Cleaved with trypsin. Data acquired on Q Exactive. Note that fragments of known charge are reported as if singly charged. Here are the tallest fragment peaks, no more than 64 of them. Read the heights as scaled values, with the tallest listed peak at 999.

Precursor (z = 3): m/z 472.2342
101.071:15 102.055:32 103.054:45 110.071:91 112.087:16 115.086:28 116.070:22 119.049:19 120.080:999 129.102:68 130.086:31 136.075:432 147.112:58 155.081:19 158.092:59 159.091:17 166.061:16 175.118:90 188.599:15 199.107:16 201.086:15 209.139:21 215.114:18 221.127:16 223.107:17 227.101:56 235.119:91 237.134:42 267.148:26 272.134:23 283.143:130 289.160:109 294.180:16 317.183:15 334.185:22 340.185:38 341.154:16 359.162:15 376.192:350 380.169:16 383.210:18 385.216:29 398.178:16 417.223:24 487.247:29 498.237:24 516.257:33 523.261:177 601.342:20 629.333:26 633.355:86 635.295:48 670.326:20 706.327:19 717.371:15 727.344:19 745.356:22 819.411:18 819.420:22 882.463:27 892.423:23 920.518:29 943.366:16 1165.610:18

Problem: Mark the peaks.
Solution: y1 (175.118), y3 (289.160), y4 (376.192), y4++ (188.599), y5 (523.261), y6 (670.326), b3 (398.178), b6 (745.356), b7 (892.423), y1-NH3 (158.092), y2-NH3 (215.114), y3-NH3 (272.134), y4-NH3 (359.162), b3-H2O (380.169), b6-H2O (727.344), a6 (717.371), internal HV-CO (209.139), internal PH (235.119), internal HV (237.134), internal PHV (334.185), imm(H) (110.071), imm(R-NH3) (112.087), imm(F) (120.080), imm(Y) (136.075)

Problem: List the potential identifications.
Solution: YPHVTFFFSGGR
Certainty: 0.99
Other contenders: n/a

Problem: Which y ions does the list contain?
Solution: y1, y3, y4, y5 and y6.